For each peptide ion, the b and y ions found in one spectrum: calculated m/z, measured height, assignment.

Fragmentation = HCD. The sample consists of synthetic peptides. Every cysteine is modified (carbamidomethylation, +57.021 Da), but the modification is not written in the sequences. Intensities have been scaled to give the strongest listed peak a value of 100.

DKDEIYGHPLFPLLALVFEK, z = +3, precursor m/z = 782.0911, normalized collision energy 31
147.113 20 y1
244.129 19 b2
276.155 12 y2
359.156 21 b3
423.224 30 y3
479.717 34 b8^2
488.199 7 b4
515.321 24 y9^2
522.292 20 y4
528.243 13 b9^2
584.785 32 b10^2
588.855 6 y10^2
601.283 14 b5
635.376 13 y5
658.320 17 b11^2
693.923 15 y12^2
706.413 19 y6
706.846 4 b12^2
762.453 4 y13^2
763.388 17 b13^2
790.964 6 y14^2
819.497 28 y7
819.930 11 b14^2
821.368 12 b7
855.448 22 b15^2
872.495 12 y15^2
911.991 7 b16^2
929.037 12 y16^2
932.582 13 y8
958.427 62 b8
961.525 6 b17^2
993.559 11 y17^2
1029.634 100 y9
1051.072 33 y18^2
1176.703 40 y10
1289.787 9 y11
1386.839 40 y12

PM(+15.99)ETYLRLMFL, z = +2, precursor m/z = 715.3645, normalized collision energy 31
132.102 9 y1
245.095 85 b2
279.170 46 y2
374.138 30 b3
454.221 16 b7^2
475.186 8 b4
510.763 39 b8^2
576.283 55 b9^2
649.817 41 b10^2
679.396 25 y5
792.480 25 y6
955.543 41 y7
1020.518 12 b8
1056.591 43 y8
1151.559 25 b9
1185.634 100 y9
1332.669 23 y10

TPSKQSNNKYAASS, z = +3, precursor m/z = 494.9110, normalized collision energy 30
106.050 97 y1
193.082 100 y2
199.108 31 b2
414.235 8 b4
493.257 9 b9^2
498.219 9 y5
542.293 8 b5
574.788 18 b10^2
599.297 12 y11^2
610.307 36 b11^2
629.325 10 b6
642.813 39 y12^2
645.826 71 b12^2
689.341 22 b13^2
691.339 44 y13^2
740.357 12 y7
857.411 15 b8